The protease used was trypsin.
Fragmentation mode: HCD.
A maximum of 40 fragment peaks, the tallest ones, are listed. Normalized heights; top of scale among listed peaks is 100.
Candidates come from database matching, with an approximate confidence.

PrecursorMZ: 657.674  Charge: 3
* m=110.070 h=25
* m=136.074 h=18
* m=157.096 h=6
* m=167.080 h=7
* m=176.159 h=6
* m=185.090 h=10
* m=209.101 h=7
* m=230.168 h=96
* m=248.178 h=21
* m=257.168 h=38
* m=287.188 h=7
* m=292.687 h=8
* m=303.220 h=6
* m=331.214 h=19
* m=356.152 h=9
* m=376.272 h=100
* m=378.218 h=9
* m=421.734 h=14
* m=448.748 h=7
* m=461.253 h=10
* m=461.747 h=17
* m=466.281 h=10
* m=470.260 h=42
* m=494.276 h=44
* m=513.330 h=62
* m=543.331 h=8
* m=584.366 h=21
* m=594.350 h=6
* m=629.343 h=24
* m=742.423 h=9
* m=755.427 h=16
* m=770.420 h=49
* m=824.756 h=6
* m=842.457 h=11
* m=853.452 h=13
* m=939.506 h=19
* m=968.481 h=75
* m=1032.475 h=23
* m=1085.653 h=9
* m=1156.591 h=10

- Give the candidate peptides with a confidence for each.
  [TMT6plex]-TYYLM[Oxidation]DPSGNAHK[TMT6plex] (0.99)

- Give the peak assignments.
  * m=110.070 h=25 Imm-H
* m=136.074 h=18 Imm-Y
* m=157.096 h=6 internal-PS-CO
* m=167.080 h=7 internal-PS-H2O
* m=176.159 h=6 ?
* m=185.090 h=10 internal-PS
* m=209.101 h=7 internal-AH
* m=230.168 h=96 cleaved tag
* m=248.178 h=21 ?
* m=257.168 h=38 y2++
* m=287.188 h=7 ?
* m=292.687 h=8 y3++
* m=303.220 h=6 a1
* m=331.214 h=19 b1
* m=356.152 h=9 internal-PSGN
* m=376.272 h=100 y1
* m=378.218 h=9 y5++
* m=421.734 h=14 y6++
* m=448.748 h=7 ?
* m=461.253 h=10 y7-H2O++
* m=461.747 h=17 y7-NH3++
* m=466.281 h=10 a2
* m=470.260 h=42 y7++
* m=494.276 h=44 b2
* m=513.330 h=62 y2
* m=543.331 h=8 ?
* m=584.366 h=21 y3
* m=594.350 h=6 ?
* m=629.343 h=24 a3
* m=742.423 h=9 a4
* m=755.427 h=16 y5
* m=770.420 h=49 b4
* m=824.756 h=6 ?
* m=842.457 h=11 y6
* m=853.452 h=13 b5-CH4SO
* m=939.506 h=19 y7
* m=968.481 h=75 b6-CH4SO
* m=1032.475 h=23 b6
* m=1085.653 h=9 ?
* m=1156.591 h=10 ?